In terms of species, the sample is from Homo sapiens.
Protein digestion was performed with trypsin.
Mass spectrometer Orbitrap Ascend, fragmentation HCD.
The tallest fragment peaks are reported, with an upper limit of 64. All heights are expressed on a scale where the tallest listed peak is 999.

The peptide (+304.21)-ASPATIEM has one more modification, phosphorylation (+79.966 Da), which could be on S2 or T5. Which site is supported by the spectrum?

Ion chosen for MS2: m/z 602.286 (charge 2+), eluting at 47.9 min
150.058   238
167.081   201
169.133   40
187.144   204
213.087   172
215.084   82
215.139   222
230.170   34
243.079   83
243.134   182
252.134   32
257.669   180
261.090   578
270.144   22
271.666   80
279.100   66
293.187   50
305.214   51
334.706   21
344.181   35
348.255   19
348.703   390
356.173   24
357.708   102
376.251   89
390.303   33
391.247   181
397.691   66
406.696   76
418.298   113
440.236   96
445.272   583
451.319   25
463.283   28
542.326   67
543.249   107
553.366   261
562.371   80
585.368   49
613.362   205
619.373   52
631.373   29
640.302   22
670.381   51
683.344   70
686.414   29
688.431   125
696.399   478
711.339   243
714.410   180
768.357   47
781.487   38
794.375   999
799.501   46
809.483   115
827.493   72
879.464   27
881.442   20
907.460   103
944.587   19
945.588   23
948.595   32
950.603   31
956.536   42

The site is S2: (+304.21)-AS(+79.97)PATIEM. The ion evidence from b(2) at 543.249, b(3) at 640.302 and b(4) at 711.339 matches a modified S2 and not a modification on T5.

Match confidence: confident, 99%
Fragment annotation:
- y(1), 150.058
- internal TI-CO, 187.144
- internal TI, 215.139
- internal IE, 243.134
- internal PAT-H2O, 252.134
- y(2)-H2O, 261.090
- internal PAT, 270.144
- y(2), 279.100
- tag ion, 305.214
- internal TIE, 344.181
- a(1), 348.255
- b(1), 376.251
- b(2)-H3PO4, 445.272
- b(3)-H3PO4, 542.326
- b(2), 543.249
- b(4)-H3PO4, 613.362
- b(3), 640.302
- a(4), 683.344
- b(4), 711.339
- b(5)-H3PO4, 714.410
- b(5)-H2O, 794.375
- b(6)-H3PO4, 827.493
- b(6)-H2O, 907.460
- b(7)-H3PO4, 956.536